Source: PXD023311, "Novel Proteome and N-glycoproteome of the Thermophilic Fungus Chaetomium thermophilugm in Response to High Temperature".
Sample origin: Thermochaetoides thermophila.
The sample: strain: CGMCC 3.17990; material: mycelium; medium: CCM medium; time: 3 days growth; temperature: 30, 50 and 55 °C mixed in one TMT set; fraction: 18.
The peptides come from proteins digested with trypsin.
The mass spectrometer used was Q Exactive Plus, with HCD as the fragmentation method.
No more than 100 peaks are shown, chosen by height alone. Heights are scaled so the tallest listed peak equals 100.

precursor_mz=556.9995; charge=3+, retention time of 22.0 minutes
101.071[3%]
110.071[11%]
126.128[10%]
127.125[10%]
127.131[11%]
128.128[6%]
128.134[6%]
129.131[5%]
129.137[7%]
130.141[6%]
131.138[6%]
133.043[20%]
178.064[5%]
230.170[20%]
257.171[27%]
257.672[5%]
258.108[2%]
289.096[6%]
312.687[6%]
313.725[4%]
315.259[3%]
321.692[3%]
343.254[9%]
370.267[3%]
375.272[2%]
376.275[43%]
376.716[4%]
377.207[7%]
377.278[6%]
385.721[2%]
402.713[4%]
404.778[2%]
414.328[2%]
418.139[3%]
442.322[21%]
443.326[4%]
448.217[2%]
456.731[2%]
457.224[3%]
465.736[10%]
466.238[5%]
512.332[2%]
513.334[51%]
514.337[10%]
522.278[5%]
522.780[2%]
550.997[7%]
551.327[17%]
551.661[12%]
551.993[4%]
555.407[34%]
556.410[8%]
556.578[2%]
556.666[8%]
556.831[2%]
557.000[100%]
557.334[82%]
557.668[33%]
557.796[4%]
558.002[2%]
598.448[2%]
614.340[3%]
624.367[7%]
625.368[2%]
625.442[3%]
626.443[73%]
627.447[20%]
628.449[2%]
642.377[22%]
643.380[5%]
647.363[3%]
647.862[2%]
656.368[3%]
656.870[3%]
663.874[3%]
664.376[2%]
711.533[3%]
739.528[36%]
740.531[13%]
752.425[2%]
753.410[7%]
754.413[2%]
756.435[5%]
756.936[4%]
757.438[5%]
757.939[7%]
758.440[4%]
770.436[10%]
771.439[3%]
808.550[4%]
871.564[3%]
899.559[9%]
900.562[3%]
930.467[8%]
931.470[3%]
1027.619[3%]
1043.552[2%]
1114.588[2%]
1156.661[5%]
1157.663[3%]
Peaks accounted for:
101.071 → imm Q
110.071 → imm H
126.128 → reporter
127.125 → reporter
127.131 → reporter
128.128 → reporter
128.134 → reporter
129.131 → reporter
129.137 → reporter
130.141 → reporter
131.138 → reporter
133.043 → imm C(cam)
230.170 → cleaved tag
257.171 → y2²⁺
257.672 → y2²⁺ M+1
258.108 → internal QE
289.096 → internal C(cam)Q
312.687 → y3-H2O²⁺
315.259 → a1
321.692 → y3²⁺
343.254 → b1
376.275 → y1
376.716 → y4-H2O²⁺
377.207 → y4-NH3²⁺
377.278 → y1 M+1
385.721 → y4²⁺
414.328 → a2
418.139 → internal C(cam)QE
442.322 → b2
443.326 → b2 M+1
456.731 → y5-H2O²⁺
457.224 → y5-NH3²⁺
465.736 → y5²⁺
466.238 → y5²⁺ M+1
513.334 → y2
514.337 → y2 M+1
522.278 → y6²⁺
522.780 → y6²⁺ M+1
550.997 → precursor-H2O³⁺
551.327 → precursor-NH3³⁺
551.661 → precursor-NH3³⁺ M+1
551.993 → precursor-NH3³⁺ M+2
557.000 → precursor³⁺
557.334 → precursor³⁺ M+1
557.668 → precursor³⁺ M+2
558.002 → precursor³⁺ M+3
598.448 → a4
614.340 → y8²⁺
624.367 → y3-H2O
625.368 → y3-H2O M+1
626.443 → b4
627.447 → b4 M+1
628.449 → b4 M+2
642.377 → y3
643.380 → y3 M+1
647.363 → b9²⁺
647.862 → b9²⁺ M+1
663.874 → y9²⁺
664.376 → y9²⁺ M+1
711.533 → a5
739.528 → b5
740.531 → b5 M+1
752.425 → y4-H2O
753.410 → y4-NH3
754.413 → y4-NH3 M+1
770.436 → y4
771.439 → y4 M+1
871.564 → a6
899.559 → b6
900.562 → b6 M+1
930.467 → y5
931.470 → y5 M+1
1027.619 → b7
1043.552 → y6
1114.588 → y7
1156.661 → b8
1157.663 → b8 M+1
Peptide call: (tmt)-LVIALC(cam)QEHK(tmt)
Est. probability: 99%
Chemical formula: C69[13C]8H131N17[15N]2O19S
Bond coverage: 9 of 9
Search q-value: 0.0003
From protein: 40S ribosomal protein S12 (CTHT_0070080, G0SHH9)
Protein positions: 76-85
Protein's organism: Chaetomium thermophilum
Neutral mass: 1667.977 Da